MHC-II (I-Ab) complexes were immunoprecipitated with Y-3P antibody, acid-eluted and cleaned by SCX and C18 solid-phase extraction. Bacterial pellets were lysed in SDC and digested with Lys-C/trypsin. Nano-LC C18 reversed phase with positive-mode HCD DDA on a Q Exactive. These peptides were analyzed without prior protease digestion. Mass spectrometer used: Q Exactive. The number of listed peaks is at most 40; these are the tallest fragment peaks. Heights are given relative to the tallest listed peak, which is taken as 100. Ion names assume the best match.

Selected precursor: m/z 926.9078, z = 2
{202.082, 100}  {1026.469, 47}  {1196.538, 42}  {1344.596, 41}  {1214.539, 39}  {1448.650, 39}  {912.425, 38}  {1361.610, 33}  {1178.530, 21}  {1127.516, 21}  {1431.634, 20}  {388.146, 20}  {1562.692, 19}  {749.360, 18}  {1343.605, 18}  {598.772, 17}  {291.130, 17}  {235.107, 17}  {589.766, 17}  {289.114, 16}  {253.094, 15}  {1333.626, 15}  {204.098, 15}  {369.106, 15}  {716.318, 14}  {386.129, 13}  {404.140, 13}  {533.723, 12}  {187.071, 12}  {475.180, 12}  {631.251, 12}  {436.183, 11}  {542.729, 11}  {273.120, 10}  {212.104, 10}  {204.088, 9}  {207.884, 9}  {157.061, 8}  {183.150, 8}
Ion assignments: y2 +NA = 204.098 | y3 +S = 291.130 | b7 = 749.360 | b8 +Y = 912.425 | b9 +N = 1026.469 | b10 +T = 1127.516 | b11 +S = 1214.539 | b12 +F = 1361.610 | b13 +S = 1448.650 | b14 +N = 1562.692 | y2-NH3 = 187.071 | y3-H2O = 273.120 | y4-NH3 = 388.146 | y5-NH3 = 475.180 | b11-H2O = 1196.538 | b11-H2O(2+) = 598.772 | b12-H2O = 1343.605 | b12-NH3 = 1344.596 | b13-NH3 = 1431.634 | b13-NH3(2+) = 716.318 | a2 = 183.150 | a12 = 1333.626 | SN internal = 202.082 | PN internal = 212.104 | SF internal = 235.107 | HD internal = 253.094 | SNS internal = 289.114 | SFSN internal = 436.183
Plausible peptides:
  LPNATHDYNTSFSNSNA - 99%
Modifications: none | Precursor error: -0.7 ppm | Protein: Semaphorin-6D (Sema6d, Q76KF0) | Measured neutral mass: 1851.801 Da | Order not fixed by the main ion series: L1-D7, N16-A17